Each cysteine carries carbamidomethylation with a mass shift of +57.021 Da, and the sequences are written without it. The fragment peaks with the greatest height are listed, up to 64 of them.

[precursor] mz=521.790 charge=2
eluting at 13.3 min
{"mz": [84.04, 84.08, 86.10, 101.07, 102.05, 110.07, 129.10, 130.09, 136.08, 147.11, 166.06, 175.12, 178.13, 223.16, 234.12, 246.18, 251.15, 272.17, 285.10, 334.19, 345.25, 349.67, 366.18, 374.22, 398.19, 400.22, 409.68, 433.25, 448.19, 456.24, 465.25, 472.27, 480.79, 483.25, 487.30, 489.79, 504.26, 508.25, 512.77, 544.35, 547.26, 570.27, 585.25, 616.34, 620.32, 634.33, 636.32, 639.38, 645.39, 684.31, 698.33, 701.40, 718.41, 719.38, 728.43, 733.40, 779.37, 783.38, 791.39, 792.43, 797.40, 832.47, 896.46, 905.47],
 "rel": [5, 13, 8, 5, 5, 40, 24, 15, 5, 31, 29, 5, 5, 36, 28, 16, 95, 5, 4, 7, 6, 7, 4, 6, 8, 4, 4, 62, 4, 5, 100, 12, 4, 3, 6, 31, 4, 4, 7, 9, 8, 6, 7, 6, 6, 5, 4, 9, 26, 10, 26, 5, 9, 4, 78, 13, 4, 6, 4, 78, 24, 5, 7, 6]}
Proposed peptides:
1. LHM[Oxidation]TAQVVK, 99%
Taxon: Toxoplasma gondii
Annotated peaks: 465.25 (y8++); 251.15 (b2); 728.43 (y7-CH4SO); 792.43 (y7); 433.25 (y8-CH4SO++); 110.07 (imm H); 223.16 (a2); 147.11 (y1); 489.79 (parent-CH4SO++); 698.33 (b6); 645.39 (y6); 797.40 (b7); 129.10 (y1-H2O); 246.18 (y2); 130.09 (y1-NH3); 84.08 (imm K-NH3); 733.40 (b7-CH4SO); 544.35 (y5); 398.19 (b3); 86.10 (imm L/I); 334.19 (b3-CH4SO); 896.46 (b8); 349.67 (b6++); 345.25 (y3); 570.27 (b5); 84.04 (imm Q-NH3); 832.47 (b8-CH4SO); 634.33 (b6-CH4SO); 101.07 (imm Q); 456.24 (y8-H2O++); 448.19 (internal M[Oxidation]TAQ); 400.22 (internal TAQV); 285.10 (internal HM[Oxidation])

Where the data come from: The sample was sourced from Toxoplasma gondii ME49. Experimental condition: strain: ME49; extract: in-gel tryptic digest. Digestion was done with trypsin. Acquired on Orbitrap Eclipse.